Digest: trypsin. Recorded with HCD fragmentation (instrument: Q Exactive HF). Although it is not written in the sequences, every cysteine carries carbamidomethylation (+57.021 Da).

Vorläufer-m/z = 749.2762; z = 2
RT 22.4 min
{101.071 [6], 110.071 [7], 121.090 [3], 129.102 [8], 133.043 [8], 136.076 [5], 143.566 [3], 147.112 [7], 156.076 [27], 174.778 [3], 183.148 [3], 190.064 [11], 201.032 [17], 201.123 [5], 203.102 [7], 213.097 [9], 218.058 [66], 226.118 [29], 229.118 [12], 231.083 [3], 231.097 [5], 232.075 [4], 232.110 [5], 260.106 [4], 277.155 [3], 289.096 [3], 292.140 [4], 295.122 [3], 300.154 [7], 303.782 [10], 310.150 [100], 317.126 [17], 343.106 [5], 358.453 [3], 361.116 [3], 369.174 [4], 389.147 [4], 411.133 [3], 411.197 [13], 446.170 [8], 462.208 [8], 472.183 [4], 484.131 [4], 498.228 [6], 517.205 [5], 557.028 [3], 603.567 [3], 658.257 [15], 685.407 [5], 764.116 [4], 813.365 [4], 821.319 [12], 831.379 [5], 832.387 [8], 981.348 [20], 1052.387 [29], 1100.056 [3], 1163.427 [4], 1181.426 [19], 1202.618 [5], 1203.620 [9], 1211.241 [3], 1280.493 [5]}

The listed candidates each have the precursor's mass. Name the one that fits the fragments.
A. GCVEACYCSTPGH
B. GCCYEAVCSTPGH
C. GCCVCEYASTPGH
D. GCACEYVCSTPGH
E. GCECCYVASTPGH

Choice A (GCVEACYCSTPGH).

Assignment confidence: confident
Interpreted peaks:
310.150 y3
218.058 b2
1052.387 y9
156.076 y1
981.348 y8
1181.426 y10
317.126 b3
658.257 y6
411.197 y4
821.319 y7
229.118 internal-VE
190.064 a2
213.097 y2
446.170 b4
133.043 imm C(cam)
300.154 internal-VEA
110.071 imm H
498.228 y5
201.123 internal-VE-CO
517.205 b5
343.106 internal-EAC-H2O
136.076 imm Y
232.110 internal-CV-CO
1280.493 y11
1163.427 y10-H2O
292.140 y3-H2O
260.106 internal-CV
484.131 internal-CYC
389.147 internal-CVE
232.075 internal-AC
411.133 internal-YCS
361.116 internal-EAC